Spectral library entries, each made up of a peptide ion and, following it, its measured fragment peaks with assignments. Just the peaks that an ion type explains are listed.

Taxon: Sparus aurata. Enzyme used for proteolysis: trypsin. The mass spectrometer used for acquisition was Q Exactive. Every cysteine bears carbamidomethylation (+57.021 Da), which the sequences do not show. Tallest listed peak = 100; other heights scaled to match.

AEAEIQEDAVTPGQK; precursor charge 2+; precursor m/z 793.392
129.10 [18] [y1-H2O]
147.11 [11] [y1]
173.09 [12] [a2]
201.09 [58] [b2]
272.12 [26] [b3]
330.13 [12] [int. EAE]
401.17 [21] [b4]
429.25 [100] [y4]
530.29 [24] [y5]
815.43 [13] [y8]
944.47 [29] [y9]
1055.50 [15] [y10-NH3]
1072.52 [28] [y10]
Probability correct: 99%

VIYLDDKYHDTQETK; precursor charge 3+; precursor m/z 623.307
129.10 [35] [y1-H2O]
130.09 [15] [y1-NH3]
136.08 [68] [imm. Y]
147.11 [14] [y1]
185.16 [100] [a2]
213.16 [32] [b2]
248.16 [28] [y2]
249.16 [31] [int. IY-CO]
253.09 [4] [int. HD]
277.15 [14] [int. IY]
301.13 [5] [int. YH]
344.14 [4] [int. LDD]
359.15 [6] [int. DDK]
359.19 [9] [y3-H2O]
376.22 [6] [b3]
377.20 [4] [y3]
392.18 [5] [int. YLD]
507.21 [6] [int. YLDD]
606.31 [14] [y5]
632.79 [11] [y10²⁺]
690.31 [15] [y11²⁺]
690.81 [19] [y11²⁺ M+1]
721.33 [22] [y6]
746.85 [10] [y12²⁺]
747.35 [14] [y12²⁺ M+1]
828.38 [19] [y13²⁺]
858.39 [27] [y7]
1021.45 [17] [y8]
1379.61 [6] [y11]
Probability correct: 99%

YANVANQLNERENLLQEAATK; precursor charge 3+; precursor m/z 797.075
186.09 [10] [int. AN]
186.12 [28] [int. NV-CO]
207.11 [54] [a2]
214.12 [12] [int. NV]
230.15 [5] [y2-H2O]
235.11 [45] [b2]
248.16 [23] [y2]
258.11 [5] [int. QE]
285.15 [14] [int. ANV]
319.20 [14] [y3]
349.15 [61] [b3]
356.19 [4] [int. NQL]
390.23 [16] [y4]
420.22 [19] [a4]
448.22 [9] [b4]
519.28 [8] [y5]
630.30 [4] [y6-NH3]
647.33 [9] [y6]
758.39 [14] [y13²⁺]
760.41 [9] [y7]
814.93 [17] [y14²⁺]
870.45 [6] [y15-NH3²⁺]
878.96 [12] [y15²⁺]
962.49 [5] [y17-H2O²⁺]
962.99 [14] [y17-NH3²⁺]
971.50 [100] [y17²⁺]
1012.52 [4] [y18-NH3²⁺]
1021.03 [22] [y18²⁺]
1069.54 [8] [y19-NH3²⁺]
1078.05 [36] [y19²⁺]
1105.06 [4] [y20-NH3²⁺]
1113.57 [11] [y20²⁺]
1116.58 [4] [y10]
Probability correct: 99%